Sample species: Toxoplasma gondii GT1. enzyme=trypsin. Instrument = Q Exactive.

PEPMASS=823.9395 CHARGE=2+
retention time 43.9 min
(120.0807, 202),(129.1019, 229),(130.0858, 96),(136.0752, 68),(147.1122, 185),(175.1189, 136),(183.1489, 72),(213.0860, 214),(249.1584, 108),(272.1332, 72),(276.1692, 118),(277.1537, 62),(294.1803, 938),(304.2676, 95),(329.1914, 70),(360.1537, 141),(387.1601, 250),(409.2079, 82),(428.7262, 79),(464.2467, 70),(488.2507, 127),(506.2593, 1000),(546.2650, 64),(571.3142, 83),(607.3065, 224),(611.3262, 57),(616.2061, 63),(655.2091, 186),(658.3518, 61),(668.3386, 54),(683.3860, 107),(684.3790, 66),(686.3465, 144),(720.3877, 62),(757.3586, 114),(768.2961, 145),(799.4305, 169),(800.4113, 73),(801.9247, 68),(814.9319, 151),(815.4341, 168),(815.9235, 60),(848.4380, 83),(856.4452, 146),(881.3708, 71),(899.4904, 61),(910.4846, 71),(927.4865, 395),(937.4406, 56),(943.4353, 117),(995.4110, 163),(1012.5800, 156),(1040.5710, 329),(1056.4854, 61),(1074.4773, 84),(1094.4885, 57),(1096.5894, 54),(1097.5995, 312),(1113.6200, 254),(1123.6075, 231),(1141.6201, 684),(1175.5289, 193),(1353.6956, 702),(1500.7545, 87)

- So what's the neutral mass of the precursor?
  With 1.00728 as the proton mass, (m/z − 1.00728) × 2 = 1645.864 Da.

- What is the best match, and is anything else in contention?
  {"RDDLSVLGALTPDFK": 0.99}

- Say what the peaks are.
  120.0807 [imm. F], 129.1019 [y1-H2O], 130.0858 [y1-NH3], 147.1122 [y1], 213.0860 [internal-PD], 272.1332 [b2], 276.1692 [y2-H2O], 277.1537 [y2-NH3], 294.1803 [y2], 360.1537 [internal-PDF], 387.1601 [b3], 409.2079 [y3], 428.7262 [b8++], 464.2467 [b9++], 488.2507 [y4-H2O], 506.2593 [y4], 571.3142 [b11++], 607.3065 [y5], 611.3262 [b12-NH3++], 658.3518 [a6], 668.3386 [b6-H2O], 686.3465 [b6], 720.3877 [y6], 799.4305 [b7], 814.9319 [parent-H2O++], 815.4341 [parent-NH3++], 848.4380 [y8], 856.4452 [b8], 899.4904 [a9], 927.4865 [b9], 1012.5800 [a10], 1040.5710 [b10], 1113.6200 [a11], 1123.6075 [b11-H2O], 1141.6201 [b11], 1353.6956 [b13], 1500.7545 [b14]

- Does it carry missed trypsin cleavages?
  The enzyme failed to cut after R1, giving a count of 1.

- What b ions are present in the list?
  b2, b3, b6, b7, b8, b9, b10, b11, b13 and b14.

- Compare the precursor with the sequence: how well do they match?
  theoretical_mz=823.9410; error=-1.9 ppm.

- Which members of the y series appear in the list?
  y1, y2, y3, y4, y5, y6 and y8.